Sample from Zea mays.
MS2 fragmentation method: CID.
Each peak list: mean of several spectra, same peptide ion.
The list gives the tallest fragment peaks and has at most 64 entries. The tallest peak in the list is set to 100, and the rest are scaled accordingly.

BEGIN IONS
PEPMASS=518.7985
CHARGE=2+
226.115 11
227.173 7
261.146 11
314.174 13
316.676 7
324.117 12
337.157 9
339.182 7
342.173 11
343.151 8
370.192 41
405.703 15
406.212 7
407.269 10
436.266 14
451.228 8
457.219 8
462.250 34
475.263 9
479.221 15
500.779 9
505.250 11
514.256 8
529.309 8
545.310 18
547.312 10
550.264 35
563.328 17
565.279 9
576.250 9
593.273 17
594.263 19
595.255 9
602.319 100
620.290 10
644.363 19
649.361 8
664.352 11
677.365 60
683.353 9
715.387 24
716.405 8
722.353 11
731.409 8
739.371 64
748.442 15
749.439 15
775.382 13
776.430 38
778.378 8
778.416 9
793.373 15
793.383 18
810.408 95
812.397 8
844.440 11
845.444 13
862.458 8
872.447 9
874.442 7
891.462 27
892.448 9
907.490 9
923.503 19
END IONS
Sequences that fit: {"LIAHGANVNK": "confident, 99%"}
Mods: none
Molecular formula: C45H77N15O13
Calculated monoisotopic mass: 1035.5825 Da
Peak assignments:
227.17 → b2
261.15 → y2
337.16 → int. AHGA
339.18 → b7++
342.17 → int. GANV
370.19 → y7++
405.70 → y8++
406.21 → y8++ 13C
462.25 → y9++
545.31 → y5
563.33 → b6
602.32 → y6
649.36 → a7
677.37 → b7
722.35 → y7-NH3
739.37 → y7
748.44 → a8
776.43 → b8
793.38 → y8-NH3
810.41 → y8
872.45 → b9-H2O
923.50 → y9